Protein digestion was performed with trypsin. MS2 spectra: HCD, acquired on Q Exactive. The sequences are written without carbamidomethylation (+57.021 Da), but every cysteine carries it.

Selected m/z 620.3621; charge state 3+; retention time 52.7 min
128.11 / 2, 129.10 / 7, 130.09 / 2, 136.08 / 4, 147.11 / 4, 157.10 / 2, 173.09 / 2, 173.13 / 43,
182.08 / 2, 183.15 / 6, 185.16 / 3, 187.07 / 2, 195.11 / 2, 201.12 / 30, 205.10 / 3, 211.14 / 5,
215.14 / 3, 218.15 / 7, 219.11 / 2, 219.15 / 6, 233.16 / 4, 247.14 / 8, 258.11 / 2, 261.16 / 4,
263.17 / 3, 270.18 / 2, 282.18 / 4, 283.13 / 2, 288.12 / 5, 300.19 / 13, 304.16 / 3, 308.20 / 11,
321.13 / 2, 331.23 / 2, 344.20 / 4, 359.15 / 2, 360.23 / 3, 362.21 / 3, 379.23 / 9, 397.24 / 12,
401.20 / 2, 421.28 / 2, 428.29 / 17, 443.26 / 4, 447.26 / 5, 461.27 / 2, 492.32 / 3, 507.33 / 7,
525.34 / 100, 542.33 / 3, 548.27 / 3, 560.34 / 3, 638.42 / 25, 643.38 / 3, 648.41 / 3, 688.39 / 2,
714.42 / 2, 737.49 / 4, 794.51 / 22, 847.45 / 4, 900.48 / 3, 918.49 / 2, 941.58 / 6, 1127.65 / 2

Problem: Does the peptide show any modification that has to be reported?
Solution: No modifications to list.

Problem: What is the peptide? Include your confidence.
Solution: TVVFLTADAFGVLPPIAK (confidence 99%)

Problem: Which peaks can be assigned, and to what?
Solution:
y(5)+ 525.34
a(2)+ 173.13
b(2)+ 201.12
y(6)+ 638.42
y(8)+ 794.51
y(4)+ 428.29
b(3)+ 300.19
internal-LPP 308.20
internal-PPIA 379.23
internal-VF 247.14
y(1)-H2O+ 129.10
y(2)+ 218.15
internal-VF-CO 219.15
y(9)+ 941.58
internal-LP-CO 183.15
internal-LP 211.14
internal-TAD 288.12
b(4)+ 447.26
internal-FLT-H2O 344.20
internal-FL-CO 233.16
y(7)+ 737.49
b(3)-H2O+ 282.18
b(8)+ 847.45
y(1)+ 147.11
internal-FL 261.16
y(5)++ 263.17
internal-FG 205.10
b(5)+ 560.34
internal-FLT 362.21
internal-FGV 304.16
b(6)-H2O+ 643.38
internal-LT 215.14
b(9)-H2O+ 900.48
internal-VFL 360.23
b(5)-H2O+ 542.33
b(9)+ 918.49
b(7)-H2O+ 714.42
internal-TA 173.09
internal-TADA 359.15
internal-VFLT 461.27
internal-PP 195.11
internal-AD 187.07
y(11)+ 1127.65
y(1)-NH3+ 130.09
internal-LPPI 421.28
internal-GV 157.10
internal-ADA 258.11
internal-AF 219.11
internal-GVL 270.18
y(3)+ 331.23
internal-LTAD 401.20

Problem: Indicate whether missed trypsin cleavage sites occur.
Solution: Missed cleavages: none.

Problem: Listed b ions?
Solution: b2, b3, b4, b5, b8 and b9.

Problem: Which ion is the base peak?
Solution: m/z: 525.34 | Ion: y(5)+ | Description: the last 5 residues (PPIAK), charge 1+

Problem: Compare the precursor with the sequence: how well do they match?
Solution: The expected m/z is 620.3608, making the error +2.2 ppm.